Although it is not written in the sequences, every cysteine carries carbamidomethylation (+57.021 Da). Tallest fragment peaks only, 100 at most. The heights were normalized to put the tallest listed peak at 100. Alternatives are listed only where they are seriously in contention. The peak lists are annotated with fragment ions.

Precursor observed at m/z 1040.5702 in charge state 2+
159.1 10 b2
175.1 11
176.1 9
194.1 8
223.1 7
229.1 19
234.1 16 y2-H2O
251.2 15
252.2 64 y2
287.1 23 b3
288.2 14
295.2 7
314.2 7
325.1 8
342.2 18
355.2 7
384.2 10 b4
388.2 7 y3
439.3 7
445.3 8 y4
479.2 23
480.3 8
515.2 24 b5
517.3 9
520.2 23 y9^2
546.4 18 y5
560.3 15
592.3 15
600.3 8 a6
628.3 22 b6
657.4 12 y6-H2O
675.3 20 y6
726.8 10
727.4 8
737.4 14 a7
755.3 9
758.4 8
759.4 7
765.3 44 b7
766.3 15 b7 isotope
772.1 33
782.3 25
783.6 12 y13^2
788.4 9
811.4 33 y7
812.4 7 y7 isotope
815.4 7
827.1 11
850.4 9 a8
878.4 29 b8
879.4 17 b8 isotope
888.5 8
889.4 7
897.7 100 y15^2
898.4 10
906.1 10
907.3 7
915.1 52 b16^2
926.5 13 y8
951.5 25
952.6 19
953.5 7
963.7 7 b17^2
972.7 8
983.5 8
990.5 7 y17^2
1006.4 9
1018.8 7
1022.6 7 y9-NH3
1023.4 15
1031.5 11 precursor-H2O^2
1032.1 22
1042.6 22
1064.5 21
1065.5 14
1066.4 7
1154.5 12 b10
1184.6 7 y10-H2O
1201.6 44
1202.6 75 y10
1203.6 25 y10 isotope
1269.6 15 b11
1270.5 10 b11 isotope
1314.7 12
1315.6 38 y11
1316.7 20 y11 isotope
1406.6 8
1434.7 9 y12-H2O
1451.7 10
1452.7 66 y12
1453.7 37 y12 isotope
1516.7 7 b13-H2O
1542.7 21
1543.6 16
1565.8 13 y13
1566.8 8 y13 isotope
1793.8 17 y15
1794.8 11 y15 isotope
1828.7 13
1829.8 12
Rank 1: TGQPMIHIYLDK[+8.0142]ETGK[+8.0142]PK[+8.0142] 99%
Modifications: a heavy SILAC label on K12, a heavy SILAC label on K16 and a heavy SILAC label on K18 | Chemical formula: C74[13C]18H150N18[15N]6O27S | Theoretical neutral mass: 2079.1249 Da | Bonds covered: 17 of 17

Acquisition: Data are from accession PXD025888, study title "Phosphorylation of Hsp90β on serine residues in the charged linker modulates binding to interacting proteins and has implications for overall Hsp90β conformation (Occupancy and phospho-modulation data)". organism=Homo sapiens. The instrument used was Orbitrap Fusion. The fragment scans are low resolution (about ±0.5 m/z).